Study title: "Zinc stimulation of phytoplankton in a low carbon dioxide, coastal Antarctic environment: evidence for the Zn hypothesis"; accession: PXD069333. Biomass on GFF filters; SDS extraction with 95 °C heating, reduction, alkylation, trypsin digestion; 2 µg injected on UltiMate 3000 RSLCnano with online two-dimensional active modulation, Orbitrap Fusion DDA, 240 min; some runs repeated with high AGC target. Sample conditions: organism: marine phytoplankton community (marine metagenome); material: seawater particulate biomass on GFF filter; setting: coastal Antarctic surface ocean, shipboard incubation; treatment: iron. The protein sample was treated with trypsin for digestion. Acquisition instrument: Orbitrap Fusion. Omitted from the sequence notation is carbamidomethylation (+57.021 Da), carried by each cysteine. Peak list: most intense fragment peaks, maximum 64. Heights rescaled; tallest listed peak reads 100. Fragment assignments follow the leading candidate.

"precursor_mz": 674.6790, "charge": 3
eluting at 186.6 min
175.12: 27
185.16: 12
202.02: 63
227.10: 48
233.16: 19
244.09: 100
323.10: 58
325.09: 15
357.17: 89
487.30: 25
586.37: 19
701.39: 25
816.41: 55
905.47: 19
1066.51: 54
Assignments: y1 at 175.12, y4 at 487.30, y5 at 586.37, y6 at 701.39, y7 at 816.41, y9 at 1066.51, b2 at 244.09, b3 at 357.17, internal PE at 227.10
Best candidate: DQLIFPEISYDDVAQLR, 99%
Molecular formula: C91H140N22O30; Calculated mass: 2021.0106 Da; Bonds covered: 8 of 16; Measured neutral mass: 2021.015 Da